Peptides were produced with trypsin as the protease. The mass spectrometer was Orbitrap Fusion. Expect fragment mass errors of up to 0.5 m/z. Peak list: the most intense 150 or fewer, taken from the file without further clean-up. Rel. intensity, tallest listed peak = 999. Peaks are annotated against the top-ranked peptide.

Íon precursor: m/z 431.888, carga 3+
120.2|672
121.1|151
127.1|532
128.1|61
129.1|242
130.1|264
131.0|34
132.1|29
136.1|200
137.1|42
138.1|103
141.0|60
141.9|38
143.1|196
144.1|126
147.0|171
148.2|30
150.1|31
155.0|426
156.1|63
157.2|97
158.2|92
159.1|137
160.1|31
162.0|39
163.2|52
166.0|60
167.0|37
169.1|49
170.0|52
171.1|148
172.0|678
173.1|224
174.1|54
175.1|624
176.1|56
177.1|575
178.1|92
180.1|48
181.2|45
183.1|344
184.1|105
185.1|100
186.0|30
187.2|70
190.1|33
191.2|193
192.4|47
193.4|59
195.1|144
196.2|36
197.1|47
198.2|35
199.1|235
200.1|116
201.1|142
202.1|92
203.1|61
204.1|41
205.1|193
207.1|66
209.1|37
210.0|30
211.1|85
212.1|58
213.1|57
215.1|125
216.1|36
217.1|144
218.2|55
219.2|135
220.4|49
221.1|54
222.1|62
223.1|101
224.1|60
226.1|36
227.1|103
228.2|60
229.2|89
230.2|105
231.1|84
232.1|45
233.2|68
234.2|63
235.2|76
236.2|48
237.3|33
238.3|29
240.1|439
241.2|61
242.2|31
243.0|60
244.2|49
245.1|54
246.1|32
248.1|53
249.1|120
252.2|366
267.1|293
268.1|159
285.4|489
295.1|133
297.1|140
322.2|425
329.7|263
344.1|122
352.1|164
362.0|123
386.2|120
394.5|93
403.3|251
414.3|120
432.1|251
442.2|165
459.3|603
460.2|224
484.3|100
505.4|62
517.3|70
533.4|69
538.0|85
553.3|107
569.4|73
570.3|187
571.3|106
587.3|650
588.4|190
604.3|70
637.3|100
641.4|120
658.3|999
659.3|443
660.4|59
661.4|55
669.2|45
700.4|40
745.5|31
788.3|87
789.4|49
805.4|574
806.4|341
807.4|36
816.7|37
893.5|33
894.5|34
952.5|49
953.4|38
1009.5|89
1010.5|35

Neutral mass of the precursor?
1292.642 Da, i.e. (m/z − 1.00728) × 3.

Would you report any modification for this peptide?
No, none to report.

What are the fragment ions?
658.3,y5+
172.0,b2+
120.2,imm F
587.3,y4+
175.1,y1+
459.3,y3+
805.4,y6+
659.3,y5+ isotope
155.0,b2-NH3+
322.2,y2+
806.4,y6+ isotope
267.1,b3-H2O+
329.7,y5++
403.3,y6++
460.2,y3+ isotope
588.4,y4+ isotope
570.3,y4-NH3+
442.2,y3-NH3+
230.2,y3++
157.2,y1-H2O+
1009.5,y8+
952.5,y7+
953.4,y7+ isotope
1010.5,y8+ isotope

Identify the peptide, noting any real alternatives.
GNLGFFAQHFR, firm, 99%

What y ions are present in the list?
y1, y2, y3, y4, y5, y6, y7 and y8.

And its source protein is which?
Alpha/beta-fold C-C bond hydrolase (MSMEI_2827, I7G7R3), residues 61 to 71 (not unique: other genes encoding it, 1).